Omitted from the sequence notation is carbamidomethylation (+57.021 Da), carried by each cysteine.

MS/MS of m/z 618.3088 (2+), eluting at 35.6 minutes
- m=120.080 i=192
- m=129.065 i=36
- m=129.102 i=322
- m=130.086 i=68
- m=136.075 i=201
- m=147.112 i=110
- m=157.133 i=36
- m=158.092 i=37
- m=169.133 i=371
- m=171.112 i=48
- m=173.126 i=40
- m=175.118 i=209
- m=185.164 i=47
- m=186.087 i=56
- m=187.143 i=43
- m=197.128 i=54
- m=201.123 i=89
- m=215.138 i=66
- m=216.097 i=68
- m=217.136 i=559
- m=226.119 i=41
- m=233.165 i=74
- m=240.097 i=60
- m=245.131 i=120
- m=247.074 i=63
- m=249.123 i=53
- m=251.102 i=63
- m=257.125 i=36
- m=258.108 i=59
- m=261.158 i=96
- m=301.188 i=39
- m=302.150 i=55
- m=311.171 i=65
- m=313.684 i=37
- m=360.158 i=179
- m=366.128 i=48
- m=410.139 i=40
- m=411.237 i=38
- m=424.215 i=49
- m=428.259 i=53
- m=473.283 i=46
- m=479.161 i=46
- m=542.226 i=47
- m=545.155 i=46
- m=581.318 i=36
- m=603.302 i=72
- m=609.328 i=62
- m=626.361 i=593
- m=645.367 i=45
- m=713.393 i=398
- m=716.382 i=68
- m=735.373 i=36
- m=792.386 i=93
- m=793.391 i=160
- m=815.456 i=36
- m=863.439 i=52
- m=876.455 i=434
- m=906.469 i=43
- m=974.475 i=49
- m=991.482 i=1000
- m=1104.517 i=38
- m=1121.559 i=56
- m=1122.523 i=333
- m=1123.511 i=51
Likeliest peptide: IMDYSPTGPVR
Certainty: 99%
Formula: C54H86N14O17S | Calculated mass: 1234.6016 Da | Precursor mass error: +1.2 ppm | Share of listed intensity explained: 64% | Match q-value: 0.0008 | Residues the ladder does not order: P6-T7, G8-V10
Annotated peaks: y9 991.482, y6 626.361, a2 217.136, y8 876.455, y7 713.393, int PV-CO 169.133, y10 1122.523, y1 175.118, Imm-Y 136.075, b3 360.158, b2 245.131, int YS 251.102, int MD 247.074, y6-NH3 609.328, int PV 197.128, y4 428.259, int DYS 366.128, int MDY 410.139, y10-H2O 1104.517, y4-NH3 411.237, y6++ 313.684, y1-NH3 158.092

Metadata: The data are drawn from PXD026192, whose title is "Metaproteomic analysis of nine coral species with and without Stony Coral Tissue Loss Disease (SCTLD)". The proteins had been digested by trypsin. The mass spectrometer was Orbitrap Fusion Lumos.